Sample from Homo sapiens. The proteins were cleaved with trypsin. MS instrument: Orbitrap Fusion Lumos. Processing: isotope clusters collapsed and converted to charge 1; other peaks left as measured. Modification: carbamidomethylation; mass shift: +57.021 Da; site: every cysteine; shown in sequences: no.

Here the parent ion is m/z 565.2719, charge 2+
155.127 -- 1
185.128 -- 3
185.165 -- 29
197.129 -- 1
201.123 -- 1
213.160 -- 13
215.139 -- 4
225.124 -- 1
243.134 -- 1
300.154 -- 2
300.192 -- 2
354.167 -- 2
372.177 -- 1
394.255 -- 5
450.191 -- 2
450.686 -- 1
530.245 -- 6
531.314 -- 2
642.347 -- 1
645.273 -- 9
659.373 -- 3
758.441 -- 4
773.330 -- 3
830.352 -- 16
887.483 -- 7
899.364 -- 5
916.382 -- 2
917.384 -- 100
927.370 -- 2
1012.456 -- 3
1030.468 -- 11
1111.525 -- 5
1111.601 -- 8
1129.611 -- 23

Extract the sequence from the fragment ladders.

Neutral precursor mass: 1128.529 Da, from m/z 565.2719 at charge 2+.

Series: y; read from: C-terminus; start: water plus a proton (19.018):
y1 185.128: +166.110 = R(+10.01)
y2 300.154: +115.026 = D
y4 530.245: +230.091 = perhaps E + T, or M + V (order unknown)
y5 645.273: +115.028 = D
y6 773.330: +128.057 = Q
y7 830.352: +57.022 = G
y8 917.384: +87.032 = S
y9 1030.468: +113.084 = L/I
Beyond the last y ion, up to the whole peptide (MH+): 99.07 = V

For the b series, read from the N-terminus and start from a proton (1.007):
b2 213.160: +212.153 = perhaps L/I + V (order unknown)
b3 300.192: +87.032 = S

So far the sequence reads VLSGQD<230.091>DR(+10.01), with masses in place of the unread parts. Each L may be isoleucine.

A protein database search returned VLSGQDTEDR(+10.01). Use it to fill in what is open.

230.091: TE, 230.090 by calculation
Calculated mass 1128.529 Da; observed 1128.529 Da.

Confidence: near certain, 99%
Labelled peaks: y1 = 185.128; y2 = 300.154; y4 = 530.245; y5 = 645.273; y6 = 773.330; y7 = 830.352; y8 = 917.384; y9 = 1030.468; b2 = 213.160; b3 = 300.192; y8-18^2 = 450.191; y8-17^2 = 450.686; y9-18 = 1012.456; a2 = 185.165; internal-LS = 201.123